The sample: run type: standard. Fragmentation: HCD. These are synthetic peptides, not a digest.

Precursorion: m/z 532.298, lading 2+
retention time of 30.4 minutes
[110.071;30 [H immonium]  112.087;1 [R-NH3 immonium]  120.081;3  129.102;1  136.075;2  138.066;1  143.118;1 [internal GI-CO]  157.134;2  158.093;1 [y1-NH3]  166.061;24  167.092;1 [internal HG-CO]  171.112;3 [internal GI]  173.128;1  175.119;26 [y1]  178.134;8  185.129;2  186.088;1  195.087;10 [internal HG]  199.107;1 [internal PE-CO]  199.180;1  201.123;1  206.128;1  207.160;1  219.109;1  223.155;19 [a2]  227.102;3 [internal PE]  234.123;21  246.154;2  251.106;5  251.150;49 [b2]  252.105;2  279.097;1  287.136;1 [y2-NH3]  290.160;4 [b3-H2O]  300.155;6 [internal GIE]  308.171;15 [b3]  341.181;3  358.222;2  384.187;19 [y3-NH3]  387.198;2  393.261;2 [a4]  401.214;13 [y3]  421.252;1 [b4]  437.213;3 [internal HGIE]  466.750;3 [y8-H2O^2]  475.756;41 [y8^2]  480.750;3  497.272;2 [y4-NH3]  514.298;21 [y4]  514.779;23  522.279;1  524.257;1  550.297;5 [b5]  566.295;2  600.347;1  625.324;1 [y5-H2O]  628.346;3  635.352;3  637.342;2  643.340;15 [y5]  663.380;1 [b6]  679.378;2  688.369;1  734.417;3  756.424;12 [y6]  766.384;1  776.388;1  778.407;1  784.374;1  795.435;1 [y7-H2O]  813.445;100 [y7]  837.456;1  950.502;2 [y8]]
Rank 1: LHGIEIPER
Est. probability: 99%
Elemental formula: C47H78N14O14; Cleavages seen: 7 of 8; Measured neutral mass: 1062.581 Da; Residues the ladder does not order: P7-E8